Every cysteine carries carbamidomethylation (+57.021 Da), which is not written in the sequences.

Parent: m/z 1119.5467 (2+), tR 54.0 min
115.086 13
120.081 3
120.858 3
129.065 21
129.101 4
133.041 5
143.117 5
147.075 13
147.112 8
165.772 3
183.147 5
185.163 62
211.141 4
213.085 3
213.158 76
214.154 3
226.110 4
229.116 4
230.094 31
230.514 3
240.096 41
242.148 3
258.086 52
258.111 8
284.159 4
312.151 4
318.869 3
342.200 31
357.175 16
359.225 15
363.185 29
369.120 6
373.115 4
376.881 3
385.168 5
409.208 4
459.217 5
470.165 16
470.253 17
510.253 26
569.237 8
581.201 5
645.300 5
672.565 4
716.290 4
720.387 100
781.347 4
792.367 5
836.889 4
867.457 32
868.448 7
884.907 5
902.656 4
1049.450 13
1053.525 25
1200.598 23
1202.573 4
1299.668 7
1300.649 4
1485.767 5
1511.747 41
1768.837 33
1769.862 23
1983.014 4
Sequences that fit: {"IVEQPCPDVFWFPIFSEK": "99%"}
Chemical formula: C108H152N22O28S
Calculated mass: 2237.0867 Da
Intensity explained: 64%
Source protein: Procollagen-lysine,2-oxoglutarate 5-dioxygenase 2 (PLOD2, O00469)
Residues: 557-574
Neutral mass: 2237.079 Da
Stretches of unproven order: I1-V2, P5-C6, P7-D8, P13-I14, S16-E17
Annotation: 147.112 (y1), 363.185 (y3), 510.253 (y4), 720.387 (y6), 867.457 (y7), 1053.525 (y8), 1200.598 (y9), 1299.668 (y10), 1511.747 (y12), 1768.837 (y14), 213.158 (b2), 342.200 (b3), 470.253 (b4), 129.101 (y1-H2O), 185.163 (a2), 183.147 (int(PI-CO)), 211.141 (int(PI)), 213.085 (int(PD)), 229.116 (int(VE)), 312.151 (int(PDV)), 357.175 (int(VEQ)), 373.115 (int(CPD)), 470.165 (int(PCPD)), 569.237 (int(PCPDV)), 645.300 (int(PDVFW)), 792.367 (int(PDVFWF)), 120.081 (imm(F)), 133.041 (imm(C(cam)))

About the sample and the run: In terms of species, the sample is from Homo sapiens. Conditions of this sample: material: primary proximal tubular epithelial cells; method: SILAC spike-in (heavy reference), Q Exactive. Fragmentation was done with HCD.